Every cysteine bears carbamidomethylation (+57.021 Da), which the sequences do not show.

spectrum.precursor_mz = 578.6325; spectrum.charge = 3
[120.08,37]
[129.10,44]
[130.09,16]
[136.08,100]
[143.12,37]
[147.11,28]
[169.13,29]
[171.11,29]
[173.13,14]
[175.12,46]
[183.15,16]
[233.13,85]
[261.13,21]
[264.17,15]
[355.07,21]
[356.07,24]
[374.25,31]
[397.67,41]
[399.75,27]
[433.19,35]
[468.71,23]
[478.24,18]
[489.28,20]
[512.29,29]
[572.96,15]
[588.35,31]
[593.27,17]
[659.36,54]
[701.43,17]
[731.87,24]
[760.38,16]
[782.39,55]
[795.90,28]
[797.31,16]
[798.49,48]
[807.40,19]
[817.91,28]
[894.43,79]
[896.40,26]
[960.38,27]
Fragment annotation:
y15++ 782.39
y7 798.49
y1 175.12
a2 143.12
y5 588.35
y3 374.25
b2 171.11
y16++ 817.91
y7++ 399.75
y14++ 731.87
y4 489.28
y6 701.43
prec-NH3+++ 572.96
Ranked matches:
- VATGLGQEAAPLVDKAR with a calcium ion in place of two protons (+37.947 Da) (unlocalised) (90%)
From protein: Apolipoprotein A-II (apoa2, A0A8C4DAE6)
Species: Dicentrarchus labrax
Neutral mass: 1732.876 Da

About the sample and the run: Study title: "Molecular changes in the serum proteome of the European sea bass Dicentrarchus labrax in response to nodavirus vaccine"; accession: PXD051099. The origin of the sample is Dicentrarchus labrax. Sample details: material: blood serum. Proteolytic enzyme: trypsin. Note that the instrument was Orbitrap Exploris 480.